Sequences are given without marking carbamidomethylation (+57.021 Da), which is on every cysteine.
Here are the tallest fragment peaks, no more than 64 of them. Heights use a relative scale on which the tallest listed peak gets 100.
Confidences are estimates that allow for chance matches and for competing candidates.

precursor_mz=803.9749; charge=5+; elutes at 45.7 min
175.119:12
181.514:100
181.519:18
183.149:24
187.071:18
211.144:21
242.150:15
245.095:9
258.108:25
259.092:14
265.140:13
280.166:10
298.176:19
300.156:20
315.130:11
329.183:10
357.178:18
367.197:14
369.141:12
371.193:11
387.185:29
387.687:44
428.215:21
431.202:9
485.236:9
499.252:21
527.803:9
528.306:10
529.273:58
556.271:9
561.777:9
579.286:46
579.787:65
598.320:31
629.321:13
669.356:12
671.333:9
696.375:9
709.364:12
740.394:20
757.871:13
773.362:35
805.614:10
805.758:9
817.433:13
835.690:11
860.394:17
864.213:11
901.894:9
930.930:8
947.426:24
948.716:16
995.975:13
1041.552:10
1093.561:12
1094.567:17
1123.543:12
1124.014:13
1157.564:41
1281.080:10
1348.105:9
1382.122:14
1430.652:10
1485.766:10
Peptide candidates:
#1 ADLQAVAALDAFSAGRDDAEEEEQGEAVPLSSPM(ox)PGAER | very likely
Modified residues: oxidation on M34
Formula: C167H263N47O66S
Theoretical neutral mass: 4014.8389 Da
Intensity explained: 52%
Bonds covered: 13 of 38
Protein: Uncharacterized protein (CHLRE_16g650450v5, A0A2K3CSS5)
Protein positions: 195-233
Order not shown by the fragments: A1-D2, L9-V28, P29-L30, P33-M34, P35-E38
Peak labels: 175.119 y1, 529.273 y5, 265.140 y5^2, 773.362 y7, 387.185 y7^2, 860.394 y8, 947.426 y9, 1157.564 y11, 579.286 y11^2, 187.071 b2, 300.156 b3, 428.215 b4, 499.252 b5, 598.320 b6, 669.356 b7, 740.394 b8, 709.364 y7-64, 1093.561 y11-64, 242.150 internal AVA, 258.108 internal GEA, 280.166 internal PLS-18, 298.176 internal PLS, 315.130 internal EQG, 357.178 internal DLQ, 371.193 internal AALD, 579.787 y11^2 13C

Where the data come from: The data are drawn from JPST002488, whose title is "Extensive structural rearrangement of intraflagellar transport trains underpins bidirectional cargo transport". The biological source of the sample is Chlamydomonas reinhardtii. Experimental condition: strain: CC-4422 (dhc1b-3, mt+); genotype: dhc1b-3 temperature-sensitive dynein-2 heavy chain mutant; material: cilia; treatment: 34 °C for 10 hours, in situ DSSO cross-linking; medium: Tris-acetate-phosphate (TAP); extract: DSSO cross-linked peptides, size exclusion chromatography fraction; fraction: SEC B2. Digestion protease: trypsin. MS used: Orbitrap Eclipse.